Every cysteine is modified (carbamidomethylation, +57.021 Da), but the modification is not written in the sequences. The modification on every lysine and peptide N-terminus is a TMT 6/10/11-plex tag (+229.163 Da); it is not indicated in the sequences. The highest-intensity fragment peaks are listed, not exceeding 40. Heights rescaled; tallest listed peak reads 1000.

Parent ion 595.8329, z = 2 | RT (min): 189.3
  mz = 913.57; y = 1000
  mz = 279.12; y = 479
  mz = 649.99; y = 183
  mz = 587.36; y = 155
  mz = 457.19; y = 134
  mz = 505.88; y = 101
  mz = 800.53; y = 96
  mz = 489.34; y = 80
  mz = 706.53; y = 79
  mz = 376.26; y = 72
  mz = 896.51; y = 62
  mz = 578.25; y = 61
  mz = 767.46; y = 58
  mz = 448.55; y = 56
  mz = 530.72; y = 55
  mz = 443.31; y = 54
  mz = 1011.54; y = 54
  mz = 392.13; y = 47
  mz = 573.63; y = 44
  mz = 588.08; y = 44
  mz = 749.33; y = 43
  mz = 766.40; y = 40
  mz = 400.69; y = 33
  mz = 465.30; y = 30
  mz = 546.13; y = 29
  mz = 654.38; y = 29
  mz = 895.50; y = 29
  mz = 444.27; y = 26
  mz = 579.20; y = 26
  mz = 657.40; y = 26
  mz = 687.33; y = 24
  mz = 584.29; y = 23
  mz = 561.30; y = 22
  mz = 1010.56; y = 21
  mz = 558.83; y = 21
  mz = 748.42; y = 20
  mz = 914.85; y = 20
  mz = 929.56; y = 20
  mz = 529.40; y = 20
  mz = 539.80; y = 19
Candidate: NVPLLENY
Confidence: 45%
Explained peaks:
279.12	y(2)-NH3
443.31	b(2)
749.33	b(5)-NH3
766.40	b(5)
895.50	b(6)

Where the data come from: The sample under study is from Rattus norvegicus. Sample details: strain: Han Wistar (RjHan:WI); time: 12 weeks on diet; diet: CDAA and CSAA animals mixed in one TMT plex. For digestion, trypsin was used. Acquired on Orbitrap Fusion Lumos with CID. Expect fragment mass errors of up to 0.5 m/z.